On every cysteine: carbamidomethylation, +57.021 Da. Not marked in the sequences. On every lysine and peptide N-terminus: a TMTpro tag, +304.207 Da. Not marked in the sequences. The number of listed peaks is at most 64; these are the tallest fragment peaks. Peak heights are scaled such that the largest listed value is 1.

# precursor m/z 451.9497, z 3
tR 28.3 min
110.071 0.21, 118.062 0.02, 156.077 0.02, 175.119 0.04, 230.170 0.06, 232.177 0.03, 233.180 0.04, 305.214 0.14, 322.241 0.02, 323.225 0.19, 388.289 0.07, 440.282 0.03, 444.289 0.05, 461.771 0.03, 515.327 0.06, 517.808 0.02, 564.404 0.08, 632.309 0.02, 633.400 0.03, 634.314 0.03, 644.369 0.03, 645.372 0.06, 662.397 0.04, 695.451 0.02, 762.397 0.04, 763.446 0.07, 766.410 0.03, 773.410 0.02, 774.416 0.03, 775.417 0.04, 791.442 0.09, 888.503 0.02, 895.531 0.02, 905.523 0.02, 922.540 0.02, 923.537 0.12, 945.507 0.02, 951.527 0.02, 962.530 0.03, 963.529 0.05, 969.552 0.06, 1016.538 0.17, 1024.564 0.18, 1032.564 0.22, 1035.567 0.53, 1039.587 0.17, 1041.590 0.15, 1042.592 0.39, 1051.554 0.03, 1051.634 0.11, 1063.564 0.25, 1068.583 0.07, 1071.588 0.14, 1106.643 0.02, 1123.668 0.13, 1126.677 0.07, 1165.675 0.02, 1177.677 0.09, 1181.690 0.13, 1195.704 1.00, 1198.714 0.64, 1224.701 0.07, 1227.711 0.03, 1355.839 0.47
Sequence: ATQQGLK
Assignment confidence: 60%
Next best: none of these (40%)
Fragment assignments: 305.214 is intact tag | 564.404 is y2 | 773.410 is b5-NH3

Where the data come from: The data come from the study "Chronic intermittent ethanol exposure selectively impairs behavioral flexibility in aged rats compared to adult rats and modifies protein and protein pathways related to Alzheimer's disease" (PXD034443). Origin (species): Rattus norvegicus. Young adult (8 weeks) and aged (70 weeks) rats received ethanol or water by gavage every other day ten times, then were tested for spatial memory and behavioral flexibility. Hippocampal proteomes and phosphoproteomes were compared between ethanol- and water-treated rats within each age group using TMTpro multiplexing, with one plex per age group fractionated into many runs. The enzyme used for digestion was trypsin. The instrument in this experiment was Q Exactive HF.